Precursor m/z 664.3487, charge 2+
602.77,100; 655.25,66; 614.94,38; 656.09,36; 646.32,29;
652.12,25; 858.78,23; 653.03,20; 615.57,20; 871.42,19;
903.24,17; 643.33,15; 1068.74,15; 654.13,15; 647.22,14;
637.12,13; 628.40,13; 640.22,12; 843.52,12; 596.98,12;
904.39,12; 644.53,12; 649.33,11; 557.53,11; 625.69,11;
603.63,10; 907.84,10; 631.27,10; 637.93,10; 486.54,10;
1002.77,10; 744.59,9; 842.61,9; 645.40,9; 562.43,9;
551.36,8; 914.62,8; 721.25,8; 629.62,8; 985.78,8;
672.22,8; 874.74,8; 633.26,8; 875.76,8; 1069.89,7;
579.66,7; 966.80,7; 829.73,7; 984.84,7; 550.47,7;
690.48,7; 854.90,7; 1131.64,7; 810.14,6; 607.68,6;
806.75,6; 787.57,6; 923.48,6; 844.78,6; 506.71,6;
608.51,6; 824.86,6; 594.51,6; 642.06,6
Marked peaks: 486.54 is y4; 557.53 is y5; 874.74 is y7; 1002.77 is y8; 1131.64 is y9; 614.94 is y10^2; 842.61 is b7; 1068.74 is b9; 985.78 is y8-NH3; 655.25 is parent-H2O^2; 1069.89 is b9 iso1
Leading candidate: VPEQW(diox)VAPEIK, 0.90
Mods: dioxidation on W5
Monoisotopic mass: 1326.6820 Da
Precursor error: +0.7 ppm
Backbone bonds with an ion: 7 of 10
Residues the ladder does not order: W5-V6, P8-E9, I10-K11

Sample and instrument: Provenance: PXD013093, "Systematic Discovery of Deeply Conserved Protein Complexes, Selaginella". The sample was taken from Selaginella moellendorffii. Recorded for this sample: run type: fraction series; material: green tissue; extract: native protein extract, size exclusion chromatography; fraction: SEC fraction 12. Protein cleavage by trypsin. Tandem mass spectra were obtained on Orbitrap Fusion Lumos. Expect fragment mass errors of up to 0.5 m/z.